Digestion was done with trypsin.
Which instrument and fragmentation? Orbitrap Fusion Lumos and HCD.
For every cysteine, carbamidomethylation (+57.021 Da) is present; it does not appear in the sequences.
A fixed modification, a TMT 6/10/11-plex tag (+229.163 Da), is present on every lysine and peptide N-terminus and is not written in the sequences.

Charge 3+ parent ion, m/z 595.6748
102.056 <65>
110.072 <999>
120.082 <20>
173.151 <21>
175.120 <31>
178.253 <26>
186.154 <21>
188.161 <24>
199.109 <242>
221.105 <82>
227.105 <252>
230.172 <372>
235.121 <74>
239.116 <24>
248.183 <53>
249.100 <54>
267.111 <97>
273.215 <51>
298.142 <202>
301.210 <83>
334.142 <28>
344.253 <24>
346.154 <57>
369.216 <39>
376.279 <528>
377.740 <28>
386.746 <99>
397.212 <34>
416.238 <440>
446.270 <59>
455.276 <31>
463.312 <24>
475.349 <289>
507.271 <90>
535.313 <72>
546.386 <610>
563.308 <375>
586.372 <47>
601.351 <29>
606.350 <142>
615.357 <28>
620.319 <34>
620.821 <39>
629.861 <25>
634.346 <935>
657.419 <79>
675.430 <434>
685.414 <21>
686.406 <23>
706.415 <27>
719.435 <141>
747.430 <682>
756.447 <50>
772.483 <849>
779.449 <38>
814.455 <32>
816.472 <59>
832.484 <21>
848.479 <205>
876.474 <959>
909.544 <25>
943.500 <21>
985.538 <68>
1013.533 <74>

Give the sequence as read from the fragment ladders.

Precursor m/z = 595.6748, charge = 3+, neutral mass = 1784.003 Da.

y ions in order from the C-terminus, measured from water plus a proton (19.018):
y1 376.279: +357.261 = K(+229.16)
y2 475.349: +99.070 = V
y3 546.386: +71.037 = A
y4 675.430: +129.044 = E
y5 772.483: +97.053 = P
y6 909.544: +137.061 = H
From the final y ion to the full peptide (MH+): 875.47 = unidentified residues

b ladder, starting at 1.007 for a proton, read from the N-terminus:
b1 301.210: +300.203 = A with the terminal +229.16
b2 416.238: +115.028 = D
b3 563.308: +147.070 = F
b4 634.346: +71.038 = A
b5 747.430: +113.084 = L/I
b6 876.474: +129.044 = E
b7 1013.533: +137.059 = H

ADFALEHPEAVK matches; calculated mass 1783.987 Da. The masses do not tell L from I, so that choice is not read from the ladders.

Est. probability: 0.99
Explained peaks:
102.056	imm E
110.072	imm H
120.082	imm F
199.109	internal-PE-CO
227.105	internal-PE
230.172	tag ion
235.121	internal-HP
239.116	internal-EH-CO
249.100	internal-EH-H2O
267.111	internal-EH
273.215	a1
298.142	internal-PEA
301.210	b1
334.142	internal-DFA
376.279	y1
377.740	y5-H2O^2
386.746	y5^2
397.212	internal-PEAV
416.238	b2
446.270	y6-H2O^2
455.276	y6^2
475.349	y2
507.271	b7^2
535.313	a3
546.386	y3
563.308	b3
606.350	a4
620.319	b9^2
620.821	b9^2 M+1
634.346	b4
657.419	y4-H2O
675.430	y4
719.435	a5
747.430	b5
772.483	y5
848.479	a6
876.474	b6
909.544	y6
985.538	a7
1013.533	b7